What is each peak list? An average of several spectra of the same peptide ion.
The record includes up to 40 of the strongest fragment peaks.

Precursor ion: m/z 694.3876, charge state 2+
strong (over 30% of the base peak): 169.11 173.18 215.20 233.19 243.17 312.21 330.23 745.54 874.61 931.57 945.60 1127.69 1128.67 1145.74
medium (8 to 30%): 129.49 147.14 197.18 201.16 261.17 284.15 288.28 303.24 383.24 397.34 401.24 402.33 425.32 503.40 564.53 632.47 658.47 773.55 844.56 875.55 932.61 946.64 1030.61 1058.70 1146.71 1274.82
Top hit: IESIAEIETVGVK - very high, 99%
Theoretical neutral mass: 1386.7606 Da | Explained intensity: 56%
Annotation: y1 = 147.14 | a2 = 215.20 | b2 = 243.17 | y3 = 303.24 | b3-H2O = 312.21 | b3 = 330.23 | y4 = 402.33 | b4-H2O = 425.32 | y5 = 503.40 | y11-H2O^2 = 564.53 | y6 = 632.47 | y7 = 745.54 | y8 = 874.61 | y8 13C = 875.55 | y9 = 945.60 | y9 13C = 946.64 | y10 = 1058.70 | y11 = 1145.74 | y11 13C = 1146.71 | y12 = 1274.82

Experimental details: The specimen is from Zea mays. Spectra were acquired by HCD fragmentation. The fragment scans are low resolution (about ±0.5 m/z).